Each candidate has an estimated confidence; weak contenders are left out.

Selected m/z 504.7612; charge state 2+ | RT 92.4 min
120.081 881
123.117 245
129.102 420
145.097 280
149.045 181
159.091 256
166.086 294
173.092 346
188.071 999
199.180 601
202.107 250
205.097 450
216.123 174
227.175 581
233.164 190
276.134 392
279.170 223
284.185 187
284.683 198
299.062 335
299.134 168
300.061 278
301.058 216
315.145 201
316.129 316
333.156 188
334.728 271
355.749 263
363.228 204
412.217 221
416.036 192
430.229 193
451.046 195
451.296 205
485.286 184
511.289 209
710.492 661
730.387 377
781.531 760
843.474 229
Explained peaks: 120.08 = imm(F), 145.10 = a2, 159.09 = imm(W), 173.09 = b2, 205.10 = y1, 299.13 = b4-H2O, 315.15 = y2-H2O, 316.13 = y2-NH3, 333.16 = y2, 412.22 = b5-H2O, 430.23 = b5, 511.29 = b6-H2O
Interpretation: TASGIVFQW
ID confidence: 99%
Alternatives: none
Mods: none
Theoretical neutral mass: 1007.5076 Da
Mass error: +0.2 ppm
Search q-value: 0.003
Residues the ladder does not order: T1-A2, S3-I5, V6-F7

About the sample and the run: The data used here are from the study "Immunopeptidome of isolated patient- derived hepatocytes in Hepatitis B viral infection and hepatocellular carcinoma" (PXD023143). Species sampled: Homo sapiens. Recorded for this sample: extract: HLA-I bound peptides (immunoprecipitation). Take into account that no protease digestion was applied to these peptides. Tandem mass spectra were obtained on Orbitrap Fusion Lumos by means of HCD fragmentation.